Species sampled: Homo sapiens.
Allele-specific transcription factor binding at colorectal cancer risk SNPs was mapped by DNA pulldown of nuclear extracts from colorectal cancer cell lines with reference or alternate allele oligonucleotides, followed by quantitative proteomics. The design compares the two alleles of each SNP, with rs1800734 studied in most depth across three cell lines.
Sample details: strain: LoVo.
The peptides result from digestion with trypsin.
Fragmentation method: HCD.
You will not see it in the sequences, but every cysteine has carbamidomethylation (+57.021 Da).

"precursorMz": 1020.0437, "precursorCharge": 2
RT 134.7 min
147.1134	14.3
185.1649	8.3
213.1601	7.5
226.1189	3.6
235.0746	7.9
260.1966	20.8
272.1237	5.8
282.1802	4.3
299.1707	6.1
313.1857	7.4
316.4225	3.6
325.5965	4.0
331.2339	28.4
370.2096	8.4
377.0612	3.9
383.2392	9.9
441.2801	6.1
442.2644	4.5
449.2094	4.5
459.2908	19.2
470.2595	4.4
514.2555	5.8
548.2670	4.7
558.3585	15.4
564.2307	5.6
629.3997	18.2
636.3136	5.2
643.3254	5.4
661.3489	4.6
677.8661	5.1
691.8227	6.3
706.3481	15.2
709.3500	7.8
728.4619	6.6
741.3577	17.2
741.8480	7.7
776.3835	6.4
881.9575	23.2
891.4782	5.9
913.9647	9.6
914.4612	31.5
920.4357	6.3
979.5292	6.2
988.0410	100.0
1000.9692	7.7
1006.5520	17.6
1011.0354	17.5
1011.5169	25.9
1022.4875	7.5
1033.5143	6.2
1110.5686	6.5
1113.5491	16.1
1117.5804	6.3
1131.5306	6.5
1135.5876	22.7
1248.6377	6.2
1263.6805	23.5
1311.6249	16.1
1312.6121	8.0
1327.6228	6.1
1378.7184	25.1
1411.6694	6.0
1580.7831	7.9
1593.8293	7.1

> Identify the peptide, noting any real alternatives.
IVSM(ox)TLDKEYDVAVQAIK
Certainty: 0.99

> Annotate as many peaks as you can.
147.1134 y1, 185.1649 a2, 213.1601 b2, 235.0746 SM(ox) internal, 260.1966 y2, 282.1802 b3-H2O, 299.1707 AVQ internal, 313.1857 QAI internal, 331.2339 y3, 370.2096 AVQA internal, 441.2801 y4-H2O, 442.2644 y4-NH3, 459.2908 y4, 548.2670 b5, 558.3585 y5, 629.3997 y6, 661.3489 b6, 728.4619 y7, 741.3577 b13 2+, 776.3835 b7, 881.9575 y16-CH4SO 2+, 913.9647 y16 2+, 988.0410 p-CH4SO 2+, 1006.5520 y9, 1011.0354 p-H2O 2+, 1011.5169 p-NH3 2+, 1033.5143 b9, 1117.5804 y10-H2O, 1135.5876 y10, 1263.6805 y11, 1311.6249 b11, 1378.7184 y12, 1580.7831 b14

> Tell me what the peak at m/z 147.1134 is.
m/z 147.1134 represents y1, namely the last residue (K), charge 1+.

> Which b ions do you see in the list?
b2, b5, b6, b7, b9, b11, b13 and b14.

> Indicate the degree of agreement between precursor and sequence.
The calculated m/z comes out at 1020.0401, for an error of +3.5 ppm.

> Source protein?
Cohesin subunit SA-2 (STAG2, Q8N3U4), residues 375 to 392.